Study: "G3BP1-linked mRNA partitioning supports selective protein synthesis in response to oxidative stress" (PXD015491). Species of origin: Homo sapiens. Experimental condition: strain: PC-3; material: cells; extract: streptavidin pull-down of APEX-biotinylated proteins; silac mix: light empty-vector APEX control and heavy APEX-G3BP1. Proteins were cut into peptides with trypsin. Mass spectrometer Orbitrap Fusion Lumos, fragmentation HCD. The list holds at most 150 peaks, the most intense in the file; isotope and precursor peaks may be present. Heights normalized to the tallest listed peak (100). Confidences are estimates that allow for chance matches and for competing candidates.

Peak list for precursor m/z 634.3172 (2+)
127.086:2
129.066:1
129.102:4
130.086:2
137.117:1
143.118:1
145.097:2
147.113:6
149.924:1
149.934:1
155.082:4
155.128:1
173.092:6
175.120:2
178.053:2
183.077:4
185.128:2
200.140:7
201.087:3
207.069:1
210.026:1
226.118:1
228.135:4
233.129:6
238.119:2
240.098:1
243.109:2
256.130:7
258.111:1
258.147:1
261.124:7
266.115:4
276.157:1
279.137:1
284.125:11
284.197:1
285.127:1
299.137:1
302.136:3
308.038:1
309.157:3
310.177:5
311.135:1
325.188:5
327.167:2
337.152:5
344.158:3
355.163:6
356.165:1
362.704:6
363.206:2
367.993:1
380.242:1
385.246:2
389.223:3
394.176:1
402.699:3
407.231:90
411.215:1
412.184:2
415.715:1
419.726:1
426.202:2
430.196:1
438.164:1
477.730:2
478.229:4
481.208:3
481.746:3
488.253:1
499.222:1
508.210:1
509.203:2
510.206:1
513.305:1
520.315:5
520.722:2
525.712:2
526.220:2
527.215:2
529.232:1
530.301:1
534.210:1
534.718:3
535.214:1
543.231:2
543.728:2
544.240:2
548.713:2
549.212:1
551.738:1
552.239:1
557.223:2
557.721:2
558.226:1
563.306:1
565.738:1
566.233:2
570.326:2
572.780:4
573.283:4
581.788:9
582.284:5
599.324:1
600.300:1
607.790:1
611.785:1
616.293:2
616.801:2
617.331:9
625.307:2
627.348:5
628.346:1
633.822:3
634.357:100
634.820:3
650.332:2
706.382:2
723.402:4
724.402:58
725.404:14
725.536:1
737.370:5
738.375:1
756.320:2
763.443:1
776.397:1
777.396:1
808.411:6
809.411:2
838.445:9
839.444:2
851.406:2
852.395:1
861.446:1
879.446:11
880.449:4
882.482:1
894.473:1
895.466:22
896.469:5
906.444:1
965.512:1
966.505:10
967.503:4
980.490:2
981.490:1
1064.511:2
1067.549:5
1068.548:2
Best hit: EATAGNPGGQTVR(+10) [99%]
PTMs: a heavy SILAC label on R13; Formula: C44[13C]6H84N14[15N]4O20; Monoisotopic mass: 1266.6192 Da; Precursor error: +0.5 ppm; Matched intensity: 30%; Backbone bonds with an ion: 11 of 12; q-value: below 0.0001; Protein's organism: Homo sapiens; Precursor neutral mass: 1266.620 Da; Order taken from the database: E1-A2
Annotated peaks:
m/z 724.402: y7
m/z 895.466: y9
m/z 725.404: y7 isotope
m/z 284.125: b3-H2O
m/z 966.505: y10
m/z 838.445: y8
m/z 362.704: y7++
m/z 355.163: b4-H2O
m/z 173.092: a2
m/z 627.348: y6
m/z 896.469: y9 isotope
m/z 1067.549: y11
m/z 183.077: b2-H2O
m/z 967.503: y10 isotope
m/z 201.087: b2
m/z 302.136: b3
m/z 344.158: TAGN internal
m/z 570.326: y5
m/z 1068.548: y11 isotope
m/z 185.128: y1
m/z 363.206: y7++ isotope
m/z 839.444: y8 isotope
m/z 243.109: AGN internal
m/z 412.184: b5-H2O
m/z 527.215: b6-NH3
m/z 385.246: y3
m/z 419.726: y8++
m/z 285.127: b3-H2O isotope
m/z 356.165: b4-H2O isotope
m/z 513.305: y4
m/z 284.197: y2
m/z 430.196: b5
m/z 628.346: y6 isotope
m/z 411.215: y8-NH3++